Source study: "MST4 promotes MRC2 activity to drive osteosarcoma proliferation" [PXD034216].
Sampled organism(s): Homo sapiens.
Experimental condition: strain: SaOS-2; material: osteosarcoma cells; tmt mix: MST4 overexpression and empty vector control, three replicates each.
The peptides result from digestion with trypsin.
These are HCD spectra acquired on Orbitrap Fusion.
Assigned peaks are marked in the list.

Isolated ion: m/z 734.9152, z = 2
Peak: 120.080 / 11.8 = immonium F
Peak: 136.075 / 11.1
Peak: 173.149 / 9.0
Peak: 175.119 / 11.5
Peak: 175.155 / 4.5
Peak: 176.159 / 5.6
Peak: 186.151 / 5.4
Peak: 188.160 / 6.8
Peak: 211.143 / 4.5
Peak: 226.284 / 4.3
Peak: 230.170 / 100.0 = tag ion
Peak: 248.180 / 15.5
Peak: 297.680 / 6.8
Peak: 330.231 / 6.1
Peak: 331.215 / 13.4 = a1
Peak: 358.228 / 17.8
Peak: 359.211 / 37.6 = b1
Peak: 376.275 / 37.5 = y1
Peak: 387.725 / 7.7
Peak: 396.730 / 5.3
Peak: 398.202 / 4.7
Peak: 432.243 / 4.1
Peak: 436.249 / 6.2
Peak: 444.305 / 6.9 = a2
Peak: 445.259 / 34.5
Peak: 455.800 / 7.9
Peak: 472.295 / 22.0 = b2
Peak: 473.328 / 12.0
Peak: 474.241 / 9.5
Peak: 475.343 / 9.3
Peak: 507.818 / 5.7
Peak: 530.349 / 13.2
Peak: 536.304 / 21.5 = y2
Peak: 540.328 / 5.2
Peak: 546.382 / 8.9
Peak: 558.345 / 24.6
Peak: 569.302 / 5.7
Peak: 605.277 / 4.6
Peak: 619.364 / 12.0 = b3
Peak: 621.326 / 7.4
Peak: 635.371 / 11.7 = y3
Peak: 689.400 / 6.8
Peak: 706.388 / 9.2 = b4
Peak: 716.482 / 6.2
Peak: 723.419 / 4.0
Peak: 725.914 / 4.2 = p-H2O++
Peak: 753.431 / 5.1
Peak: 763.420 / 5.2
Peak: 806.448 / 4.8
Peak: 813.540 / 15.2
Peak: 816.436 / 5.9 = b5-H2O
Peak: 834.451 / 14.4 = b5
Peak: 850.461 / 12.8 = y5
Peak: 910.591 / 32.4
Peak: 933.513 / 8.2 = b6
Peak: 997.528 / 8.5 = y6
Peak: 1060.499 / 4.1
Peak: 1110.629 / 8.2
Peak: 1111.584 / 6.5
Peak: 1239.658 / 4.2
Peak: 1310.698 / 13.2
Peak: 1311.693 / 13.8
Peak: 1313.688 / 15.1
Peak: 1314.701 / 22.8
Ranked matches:
#1 [TMT6plex]-ELFSQVC[Carbamidomethyl]K[TMT6plex] - confident, 99%
Mods: a TMT 6/10/11-plex tag on the N-terminus, carbamidomethylation on C7 and a TMT 6/10/11-plex tag on K8; Molecular formula: C60[13C]8H111N13[15N]2O18S; Error: -0.2 ppm; Intensity explained: 43%; Bond coverage: 7 of 7; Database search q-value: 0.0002; Species: Homo sapiens; Precursor neutral mass: 1467.816 Da; Order taken from the database: none